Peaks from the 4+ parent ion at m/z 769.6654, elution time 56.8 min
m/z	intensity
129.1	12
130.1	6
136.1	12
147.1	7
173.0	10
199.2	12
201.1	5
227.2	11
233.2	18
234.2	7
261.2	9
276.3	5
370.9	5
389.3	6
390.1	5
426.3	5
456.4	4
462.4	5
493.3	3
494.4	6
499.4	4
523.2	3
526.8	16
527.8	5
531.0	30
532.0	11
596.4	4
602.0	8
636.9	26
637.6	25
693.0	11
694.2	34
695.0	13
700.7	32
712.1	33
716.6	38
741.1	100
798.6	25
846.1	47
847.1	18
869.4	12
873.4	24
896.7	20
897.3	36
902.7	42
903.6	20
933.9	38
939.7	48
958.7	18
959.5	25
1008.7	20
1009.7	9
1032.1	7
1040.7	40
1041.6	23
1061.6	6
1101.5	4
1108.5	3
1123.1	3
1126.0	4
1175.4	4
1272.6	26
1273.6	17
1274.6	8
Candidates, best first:
- RLGRQESPLSLGADPLLPDGVQRPMASSK: high
Modifications: none
Elemental formula: C131H223N41O42S
Calculated mass: 3074.6295 Da
Precursor error: +1.0 ppm
Matched intensity: 34%
Bond coverage: 7 of 28
Protein match: Microtubule-associated serine/threonine-protein kinase 1 (Mast1, Q9R1L5)
Species: Mus musculus
Observed mass: 3074.632 Da
Order taken from the database: R1-E6, S7-D14, P15-L16, P18-D19, G20-P24, M25-S28
Interpreted peaks: y1 at 147.1, y5 at 523.2, y10(2+) at 531.0, y12 at 1272.6, y12(2+) at 636.9, y15(2+) at 798.6, b6(2+) at 370.9, b14(2+) at 741.1, b16(2+) at 846.1, b17(2+) at 902.7, b19(2+) at 1008.7, a1 or y1-H2O at 129.1, b15(3+) or y15-H2O(3+) at 526.8, y12 13C at 1273.6

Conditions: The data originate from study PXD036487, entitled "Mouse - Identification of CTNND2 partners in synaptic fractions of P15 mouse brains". Taxon: Mus musculus. The sample: strain: Swiss; material: brain synaptic membrane fraction; time: postnatal day 15. The protein sample was treated with trypsin for digestion. The peptide ions were fragmented by HCD; the mass spectrometer was Orbitrap Fusion. Fragments were measured at unit resolution, so match them within 0.5 m/z.